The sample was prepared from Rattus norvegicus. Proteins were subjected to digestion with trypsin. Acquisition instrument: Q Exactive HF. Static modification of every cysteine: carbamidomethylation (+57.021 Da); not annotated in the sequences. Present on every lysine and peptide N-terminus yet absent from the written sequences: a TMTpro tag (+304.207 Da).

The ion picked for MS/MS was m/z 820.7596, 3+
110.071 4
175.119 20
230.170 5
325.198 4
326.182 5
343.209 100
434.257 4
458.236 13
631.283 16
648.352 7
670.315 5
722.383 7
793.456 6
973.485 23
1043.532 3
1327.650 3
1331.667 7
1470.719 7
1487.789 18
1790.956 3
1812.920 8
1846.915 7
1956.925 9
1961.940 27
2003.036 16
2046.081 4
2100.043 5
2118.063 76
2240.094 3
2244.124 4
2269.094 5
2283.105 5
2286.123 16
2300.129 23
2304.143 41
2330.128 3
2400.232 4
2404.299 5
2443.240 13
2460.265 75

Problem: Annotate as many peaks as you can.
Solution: y1 +R (175.119); y3 +PA (343.209); y4 +D (458.236); y6 +PD (670.315); y8 +FR (973.485); y12 (1812.920); b1 +E (434.257); b3 +VD (648.352); b7 (1487.789); b9 +FR (1790.956); b11 +PD (2003.036); b12 +D (2118.063); y3-H2O (325.198); y3-NH3 (326.182); b12-H2O (2100.043); p (2460.265)

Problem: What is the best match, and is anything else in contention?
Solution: EVDEYKN(deam)FRPDDPAR - 0.99

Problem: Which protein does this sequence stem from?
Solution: Dynamin-1 (Dnm1, P21575), residues 310 to 324.

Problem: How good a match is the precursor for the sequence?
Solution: Against the calculated m/z of 820.7599, the error is -0.3 ppm.

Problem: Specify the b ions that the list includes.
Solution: b1, b3, b7, b9, b11 and b12.

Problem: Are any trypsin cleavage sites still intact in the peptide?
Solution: Missed after K6; count 1.